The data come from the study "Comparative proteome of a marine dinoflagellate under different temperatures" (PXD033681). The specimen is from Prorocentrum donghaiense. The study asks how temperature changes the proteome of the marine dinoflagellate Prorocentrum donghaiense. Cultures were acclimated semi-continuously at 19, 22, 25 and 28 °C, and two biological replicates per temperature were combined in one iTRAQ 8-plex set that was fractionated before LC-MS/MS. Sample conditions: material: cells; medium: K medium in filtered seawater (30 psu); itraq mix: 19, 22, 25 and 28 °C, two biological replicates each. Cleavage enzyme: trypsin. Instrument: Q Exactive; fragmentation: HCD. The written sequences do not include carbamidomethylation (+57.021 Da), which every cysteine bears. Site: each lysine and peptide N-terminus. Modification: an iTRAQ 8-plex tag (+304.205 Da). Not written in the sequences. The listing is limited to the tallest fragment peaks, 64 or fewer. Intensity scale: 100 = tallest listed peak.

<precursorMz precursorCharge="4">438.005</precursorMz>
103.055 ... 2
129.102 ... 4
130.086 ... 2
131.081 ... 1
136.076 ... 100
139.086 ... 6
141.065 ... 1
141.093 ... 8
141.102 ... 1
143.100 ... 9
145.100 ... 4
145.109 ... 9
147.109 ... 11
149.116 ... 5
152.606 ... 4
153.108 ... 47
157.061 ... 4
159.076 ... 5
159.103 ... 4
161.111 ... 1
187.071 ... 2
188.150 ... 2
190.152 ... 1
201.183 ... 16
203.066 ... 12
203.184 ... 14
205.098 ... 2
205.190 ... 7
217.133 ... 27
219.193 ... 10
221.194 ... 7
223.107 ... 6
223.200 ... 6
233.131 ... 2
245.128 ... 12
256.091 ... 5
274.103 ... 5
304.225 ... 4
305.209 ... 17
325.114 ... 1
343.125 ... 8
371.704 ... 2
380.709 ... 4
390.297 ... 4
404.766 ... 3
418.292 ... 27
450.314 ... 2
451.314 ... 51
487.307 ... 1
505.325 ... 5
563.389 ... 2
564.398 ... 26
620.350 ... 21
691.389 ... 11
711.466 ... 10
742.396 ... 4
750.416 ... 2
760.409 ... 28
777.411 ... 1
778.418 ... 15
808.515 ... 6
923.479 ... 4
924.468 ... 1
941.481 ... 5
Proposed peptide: LSDASYPFLK (0.99)
Elemental formula: C68[13C]14H129N17[15N]2O22
Calculated monoisotopic mass: 1747.9970 Da
Bonds covered: 9 of 9
From protein: Peridinin-chlorophyll a-binding protein (PCP, A0A2U8YM09)
Position in protein: 226-235
Neutral mass: 1747.991 Da
Labelled peaks: 451.314 (y1) | 564.398 (y2) | 711.466 (y3) | 808.515 (y4) | 404.766 (y4^2+) | 418.292 (b1) | 505.325 (b2) | 620.350 (b3) | 691.389 (b4) | 778.418 (b5) | 941.481 (b6) | 760.409 (b5-18) | 923.479 (b6-18) | 390.297 (a1) | 131.081 (internal-AS-28) | 141.065 (internal-AS-18) | 159.076 (internal-AS) | 187.071 (internal-DA) | 203.066 (internal-SD) | 217.133 (internal-PF-28) | 245.128 (internal-PF) | 256.091 (internal-SDA-18) | 274.103 (internal-SDA) | 136.076 (Y immonium) | 305.209 (intact tag)